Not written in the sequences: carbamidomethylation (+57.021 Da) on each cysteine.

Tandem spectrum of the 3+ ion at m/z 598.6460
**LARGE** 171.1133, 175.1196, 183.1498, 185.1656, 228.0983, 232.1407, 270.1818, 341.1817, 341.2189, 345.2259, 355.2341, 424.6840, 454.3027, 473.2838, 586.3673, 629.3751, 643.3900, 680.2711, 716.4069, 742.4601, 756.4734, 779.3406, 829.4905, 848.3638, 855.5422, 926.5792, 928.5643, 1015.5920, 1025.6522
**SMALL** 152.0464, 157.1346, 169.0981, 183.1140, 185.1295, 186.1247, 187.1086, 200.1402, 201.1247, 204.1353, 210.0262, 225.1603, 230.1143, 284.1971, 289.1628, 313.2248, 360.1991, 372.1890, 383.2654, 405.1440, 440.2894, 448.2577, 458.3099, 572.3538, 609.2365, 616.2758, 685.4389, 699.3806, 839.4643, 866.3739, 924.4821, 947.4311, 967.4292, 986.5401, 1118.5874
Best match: AM(ox)GEFGAVSVISGNIIGR
Match confidence: 99%
Monoisotopic mass: 1792.9142 Da; Error: +1.1 ppm
Fragment assignments:
175.12	y1
232.14	y2
284.20	int. IIG
345.23	y3
372.19	int. ISGN
405.14	b4
458.31	y4
572.35	y5
609.24	b6
616.28	b7-CH4SO
629.38	y6
680.27	b7
699.38	y7-NH3
716.41	y7
779.34	b8
829.49	y8
848.36	b9-H2O
866.37	b9
928.56	y9
947.43	b10-H2O
1015.59	y10
Apparently also in the isolation window: AVVAIVGIIAGGR (2+, m/z 598.38): b2 171.11, b3 270.18, y3 289.16, b4 341.22, y4 360.20, b5 454.30, y5 473.28, y6 586.37, y7 643.39, y8 742.46, y9 855.54, y10 926.58, y11 1025.65

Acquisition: The sample was prepared from Chlamydomonas reinhardtii. Peptides were produced with trypsin as the protease. Spectra were acquired on Orbitrap Exploris 480.